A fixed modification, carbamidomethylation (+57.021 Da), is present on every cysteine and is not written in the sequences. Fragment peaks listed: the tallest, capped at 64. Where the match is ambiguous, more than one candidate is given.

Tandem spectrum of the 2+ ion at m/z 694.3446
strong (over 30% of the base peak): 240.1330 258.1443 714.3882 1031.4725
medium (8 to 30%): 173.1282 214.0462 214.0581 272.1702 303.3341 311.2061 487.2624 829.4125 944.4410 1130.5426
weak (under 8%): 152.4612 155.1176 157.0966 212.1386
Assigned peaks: 157.0966 (b2), 240.1330 (b3-H2O), 258.1443 (b3), 272.1702 (y2), 487.2624 (y4), 714.3882 (y7), 829.4125 (y8), 944.4410 (y9), 1031.4725 (y10), 1130.5426 (y11)
Proposed peptide: VGTVSDN[Deamidated]GGITNPR
Match probability: 99%
Modifications: deamidation on N7
Elemental formula: C56H94N18O23
Share of listed intensity explained: 76%
Bond coverage: 8 of 13
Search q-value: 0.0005
Protein: Receptor-type tyrosine-protein phosphatase F (ptprf, A0A2B4RC78)
Location: 396-409
Measured neutral mass: 1386.675 Da
Stretches of unproven order: V1-G2, G8-I10, T11-N12, P13-R14

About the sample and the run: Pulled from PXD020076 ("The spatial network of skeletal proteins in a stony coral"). The sample derives from Stylophora pistillata. Sample details: material: skeleton (cleaned skeletal powder); treatment: BS3 cross-linking; extract: EDTA-soluble skeletal organic matrix. Protein digestion was performed with trypsin. Acquisition instrument: Q Exactive HF.